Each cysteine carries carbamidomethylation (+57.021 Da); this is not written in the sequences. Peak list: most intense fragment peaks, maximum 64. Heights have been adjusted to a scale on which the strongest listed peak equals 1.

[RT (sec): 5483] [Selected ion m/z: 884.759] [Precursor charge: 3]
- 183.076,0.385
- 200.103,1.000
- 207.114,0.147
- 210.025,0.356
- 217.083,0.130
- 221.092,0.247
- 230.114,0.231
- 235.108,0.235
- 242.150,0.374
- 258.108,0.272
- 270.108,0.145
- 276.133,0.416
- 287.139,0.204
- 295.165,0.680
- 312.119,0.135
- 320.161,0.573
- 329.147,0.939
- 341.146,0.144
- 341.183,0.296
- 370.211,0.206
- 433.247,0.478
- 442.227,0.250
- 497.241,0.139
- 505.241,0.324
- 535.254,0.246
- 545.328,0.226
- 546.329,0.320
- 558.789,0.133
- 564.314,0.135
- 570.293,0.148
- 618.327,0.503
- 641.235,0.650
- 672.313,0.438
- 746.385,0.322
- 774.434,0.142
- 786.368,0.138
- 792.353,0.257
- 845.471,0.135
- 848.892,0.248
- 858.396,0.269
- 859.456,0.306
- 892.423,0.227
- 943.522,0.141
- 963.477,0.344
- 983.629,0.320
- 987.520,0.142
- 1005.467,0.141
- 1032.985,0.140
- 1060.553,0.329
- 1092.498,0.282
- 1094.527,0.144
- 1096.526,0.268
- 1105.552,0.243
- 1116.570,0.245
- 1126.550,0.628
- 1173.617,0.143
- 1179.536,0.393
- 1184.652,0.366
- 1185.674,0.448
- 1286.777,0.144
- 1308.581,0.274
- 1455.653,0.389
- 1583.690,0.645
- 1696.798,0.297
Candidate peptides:
- AQELQQTGVLGAFESSFWHMQEK with an M+1 precursor [0.90]
Formula: C118H175N31O37S; Intensity explained: 43%; Bond coverage: 14 of 22
Fragment assignments: 200.103 (b2); 329.147 (b3); 1583.690 (y13); 672.313 (y5); 276.133 (int(GAF)); 1179.536 (y9); 1455.653 (y11); 183.076 (b2-NH3); 242.150 (int(LGA)); 1696.798 (y14); 1092.498 (y8); 1308.581 (y10); 858.396 (y6); 1096.526 (y19-H2O 2+); 792.353 (y13 2+); 442.227 (b4); 848.892 (y14 2+); 535.254 (y4); 370.211 (int(LQQ)); 287.139 (int(QTG)); 570.293 (b5); 1005.467 (y7); 1032.985 (y18-NH3 2+); 312.119 (b3-NH3)

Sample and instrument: The material is from Homo sapiens. Sample conditions: material: lung tissue; clinical group: lung adenocarcinoma tumor; method: nanoLC-MS/MS, Q Exactive Plus, data-dependent, label-free. The digestion used trypsin. MS/MS fragmentation: HCD.